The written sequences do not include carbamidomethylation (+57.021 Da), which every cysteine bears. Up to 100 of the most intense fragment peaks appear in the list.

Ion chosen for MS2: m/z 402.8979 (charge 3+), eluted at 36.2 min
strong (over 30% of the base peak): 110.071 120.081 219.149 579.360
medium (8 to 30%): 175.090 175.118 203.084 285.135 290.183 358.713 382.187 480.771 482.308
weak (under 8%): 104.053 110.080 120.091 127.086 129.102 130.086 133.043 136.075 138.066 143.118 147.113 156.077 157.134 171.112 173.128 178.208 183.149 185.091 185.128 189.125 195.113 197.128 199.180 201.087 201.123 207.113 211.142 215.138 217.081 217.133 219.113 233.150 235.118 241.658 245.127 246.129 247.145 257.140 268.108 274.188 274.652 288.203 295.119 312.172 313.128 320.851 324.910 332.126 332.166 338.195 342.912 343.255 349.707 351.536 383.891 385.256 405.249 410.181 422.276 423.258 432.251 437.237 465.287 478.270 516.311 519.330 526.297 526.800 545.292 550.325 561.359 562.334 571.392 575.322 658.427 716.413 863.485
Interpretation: FVPFHPPPLR (confidence 0.99)
Mods: none | Matched intensity: 74% | Bonds covered: 8 of 9 | Termini: one end was not made by the enzyme | Residues the ladder does not order: F1-V2
Fragment ions: 110.071 imm(H), 120.081 imm(F), 175.118 y1, 183.149 int PL-CO, 195.113 int PP, 197.128 int VP, 211.142 int PL, 217.133 int PF-CO, 219.149 a2, 235.118 int HP, 241.658 y4++, 245.127 int PF, 247.145 b2, 257.140 int FH-CO, 285.135 int FH, 288.203 y2, 290.183 y5++, 320.851 y8+++, 332.166 int HPP, 358.713 y6++, 382.187 int PFH, 385.256 y3, 405.249 int PPPL, 432.251 y7++, 465.287 y4-NH3, 480.771 y8++, 482.308 y4, 562.334 y5-NH3, 579.360 y5, 716.413 y6, 863.485 y7

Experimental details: The sample: run type: standard; material: synthetic tryptic peptide pool. Tandem mass spectra were obtained on Orbitrap Fusion ETD by means of HCD fragmentation. Sample: chemically synthesised peptides.